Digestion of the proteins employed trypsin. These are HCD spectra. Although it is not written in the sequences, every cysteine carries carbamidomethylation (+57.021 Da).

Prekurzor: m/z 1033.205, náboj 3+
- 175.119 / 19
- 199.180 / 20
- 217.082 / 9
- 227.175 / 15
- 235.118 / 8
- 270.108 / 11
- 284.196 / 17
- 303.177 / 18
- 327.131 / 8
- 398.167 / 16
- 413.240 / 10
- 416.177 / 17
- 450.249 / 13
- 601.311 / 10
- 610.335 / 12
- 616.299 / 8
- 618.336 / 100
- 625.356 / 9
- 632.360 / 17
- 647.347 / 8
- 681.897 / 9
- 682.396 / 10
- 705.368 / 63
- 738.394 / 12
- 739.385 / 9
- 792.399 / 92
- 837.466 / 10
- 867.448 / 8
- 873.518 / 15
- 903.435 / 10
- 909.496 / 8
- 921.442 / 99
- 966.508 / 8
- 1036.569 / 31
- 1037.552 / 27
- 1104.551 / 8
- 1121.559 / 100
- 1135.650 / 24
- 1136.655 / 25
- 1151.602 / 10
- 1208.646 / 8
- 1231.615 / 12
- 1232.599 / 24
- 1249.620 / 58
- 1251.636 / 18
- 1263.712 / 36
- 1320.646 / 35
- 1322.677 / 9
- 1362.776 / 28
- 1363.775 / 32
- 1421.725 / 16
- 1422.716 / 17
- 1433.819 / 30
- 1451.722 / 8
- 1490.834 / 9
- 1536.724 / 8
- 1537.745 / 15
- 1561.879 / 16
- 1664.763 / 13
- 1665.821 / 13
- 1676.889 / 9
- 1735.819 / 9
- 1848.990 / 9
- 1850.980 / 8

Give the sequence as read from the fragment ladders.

Precursor m/z 1033.205 at 3+ works out to 3096.593 Da neutral mass.

y ladder (C-terminus first), start = water + proton (19.018):
y1 175.119: +156.101 = R
y2 303.177: +128.058 = Q
y3 450.249: +147.072 = F
y5 618.336: +168.087 = possibly A + P
y6 705.368: +87.032 = S
y7 792.399: +87.031 = S
y8 921.442: +129.043 = E
y10 1121.559: +200.117 = possibly L/I + S, or T + V
y11 1249.620: +128.061 = Q
y12 1320.646: +71.026 = A
y14 1536.724: +216.078 = possibly D + T, or E + S
y ion 1735.819: +199.095 = possibly A + Q
Between the last y ion and the whole peptide (MH+): 1361.78 = a gap that this step does not resolve

For the b series, read from the N-terminus and start from a proton (1.007):
b2 227.175: +226.168 = perhaps L/I + L/I
b3 284.196: +57.021 = G
b ion 873.518: +589.322 = a gap that this step does not resolve
b ion 1036.569: +163.051 = Y
b ion 1135.650: +99.081 = V
b ion 1263.712: +128.062 = Q
b ion 1362.776: +99.064 = V
b ion 1433.819: +71.043 = A
b ion 1490.834: +57.015 = G
b ion 1561.879: +71.045 = A
b ion 1676.889: +115.010 = D
b ion 1848.990: +172.101 = possibly A + T

Given the precursor mass, the b ion at 1676.889 and the y ion at 1320.646 break bonds that are 101.07 apart: T

Reading, N- to C-terminus: [gap 226.168]G[gap 589.322]YVQVAGADTAQ[gap 200.117]ESS[gap 168.087]FQR (unresolved stretches are given as masses).

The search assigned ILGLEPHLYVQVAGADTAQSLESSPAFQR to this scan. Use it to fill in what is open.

The gap of 226.168 is IL, calculated 226.168.
The gap of 589.322 is LEPHL, calculated 589.322.
The gap of 200.117 is SL, calculated 200.116.
The gap of 168.087 is PA, calculated 168.090.
The peptide's calculated mass is 3096.588 Da.

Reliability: 0.99
Labelled peaks: y1 175.119 | y2 303.177 | y3 450.249 | y5 618.336 | y6 705.368 | y7 792.399 | y8 921.442 | y10 1121.559 | y11 1249.620 | y12 1320.646 | y14 1536.724 | y16 1664.763 | y17 1735.819 | b2 227.175 | b3 284.196 | b8 873.518 | b9 1036.569 | b10 1135.650 | b11 1263.712 | b11^2 632.360 | b12 1362.776 | b12^2 681.897 | b13 1433.819 | b14 1490.834 | b15 1561.879 | b16 1676.889 | b18 1848.990 | y5-NH3 601.311 | y8-H2O 903.435 | y11-H2O 1231.615 | y11-NH3 1232.599 | y11-H2O^2 616.299 | a2 199.180 | int(DT) 217.082 | int(PH) 235.118 | int(LGLE) 413.240 | int(DTAQ) 416.177 | int(PHLYV) 610.335 | int(PHLYVQ) 738.394 | b12^2 13C 682.396 | b10 13C 1136.655 | b12 13C 1363.775